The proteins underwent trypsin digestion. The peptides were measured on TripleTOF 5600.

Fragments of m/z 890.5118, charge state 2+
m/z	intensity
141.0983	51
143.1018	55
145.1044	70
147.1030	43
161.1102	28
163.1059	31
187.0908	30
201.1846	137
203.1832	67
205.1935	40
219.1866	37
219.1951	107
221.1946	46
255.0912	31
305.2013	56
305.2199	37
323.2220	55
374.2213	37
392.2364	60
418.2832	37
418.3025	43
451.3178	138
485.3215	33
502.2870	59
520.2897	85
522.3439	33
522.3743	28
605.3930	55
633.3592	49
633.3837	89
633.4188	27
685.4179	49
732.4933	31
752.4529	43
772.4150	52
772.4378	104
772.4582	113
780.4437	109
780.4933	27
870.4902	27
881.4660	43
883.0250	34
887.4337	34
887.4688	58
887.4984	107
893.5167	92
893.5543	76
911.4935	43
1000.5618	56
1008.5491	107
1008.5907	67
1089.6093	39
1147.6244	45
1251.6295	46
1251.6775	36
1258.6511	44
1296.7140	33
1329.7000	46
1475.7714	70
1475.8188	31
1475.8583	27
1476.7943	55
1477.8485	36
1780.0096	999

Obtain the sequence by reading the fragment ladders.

Precursor neutral mass is 1779.009 Da (m/z 890.5118, charge state 2+).

y ladder, read from the C-terminal end, beginning with water plus a proton (19.018):
y1 451.3178: +432.3000 = K(+304.21)
y3 685.4179: +234.1001 = a mass that would fit A + Y, or F + S, or H + P
y4 772.4582: +87.0403 = S
y5 887.4688: +115.0106 = maybe D
y6 1000.5618: +113.0930 = L/I
y7 1147.6244: +147.0626 = F
Delta mass, final y ion to intact peptide (MH+): 632.39 = unidentified residues

In the b series, reading runs from the N-terminus and begins at a proton (1.007):
b? 633.3837: +632.3764 = unidentified residues
b? 780.4437: +147.0600 = F
b? 1008.5491: +228.1054 = a mass that would fit D + L/I, or E + V, or M + P, or N + N
b? 1258.6511: +250.1020 = a mass that would fit S + Y
b? 1329.7000: +71.0489 = A
From: last b ion; to: whole peptide (MH+ - H2O); difference: 432.31 = K(+304.21)

From b 1258.6511, y 685.4179 and the neutral mass: 163.05 = Y

That gives <gap 632.3764>FL<gap 115.0106>SYAK(+304.21); these steps do not settle the rest. L = Leu or Ile.

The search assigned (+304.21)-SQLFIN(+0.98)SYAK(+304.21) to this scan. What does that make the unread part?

Gap 632.3764 -> (+304.21)-SQL (632.380)
Gap 115.0106 -> N(+0.98) (115.027)
Calculated mass 1779.003 Da; observed 1779.009 Da.

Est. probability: 99%
Assigned peaks:
y1 451.3178
b2-H2O 502.2870
a3 605.3930
b3 633.3837
y3 685.4179
y4 772.4582
b4 780.4437
y5 887.4688
b5 893.5543
y6 1000.5618
b6 1008.5491
y7 1147.6244
b8 1258.6511
b9 1329.7000
precursor 1780.0096